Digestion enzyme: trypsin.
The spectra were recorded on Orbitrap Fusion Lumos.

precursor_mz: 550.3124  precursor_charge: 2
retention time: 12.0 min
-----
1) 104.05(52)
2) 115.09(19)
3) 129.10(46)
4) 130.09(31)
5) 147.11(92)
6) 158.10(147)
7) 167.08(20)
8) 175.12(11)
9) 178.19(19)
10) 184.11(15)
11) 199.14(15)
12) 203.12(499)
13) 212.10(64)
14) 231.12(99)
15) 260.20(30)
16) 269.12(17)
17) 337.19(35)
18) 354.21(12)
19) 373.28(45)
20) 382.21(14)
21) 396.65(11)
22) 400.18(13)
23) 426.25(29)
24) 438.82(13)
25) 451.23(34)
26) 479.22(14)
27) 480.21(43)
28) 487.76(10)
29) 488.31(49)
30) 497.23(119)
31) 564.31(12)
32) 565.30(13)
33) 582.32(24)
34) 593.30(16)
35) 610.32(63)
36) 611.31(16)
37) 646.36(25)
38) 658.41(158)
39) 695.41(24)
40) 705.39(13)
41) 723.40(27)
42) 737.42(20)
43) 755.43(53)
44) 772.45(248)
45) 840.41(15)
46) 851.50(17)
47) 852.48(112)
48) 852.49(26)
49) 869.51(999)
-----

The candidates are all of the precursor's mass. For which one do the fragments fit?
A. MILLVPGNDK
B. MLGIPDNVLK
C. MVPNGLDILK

Option C.

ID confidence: firm, 99%
Peaks accounted for: 104.05: imm. M | 129.10: y1-H2O | 130.09: y1-NH3 | 147.11: y1 | 184.11: internal PN-CO | 203.12: a2 | 212.10: internal PN | 231.12: b2 | 260.20: y2 | 269.12: internal PNG | 373.28: y3 | 382.21: internal PNGL | 400.18: internal NGLD | 426.25: y8-H2O 2+ | 488.31: y4 | 497.23: internal PNGLD | 610.32: internal PNGLDI | 658.41: y6 | 755.43: y7-NH3 | 772.45: y7 | 851.50: y8-H2O | 852.48: y8-NH3 | 869.51: y8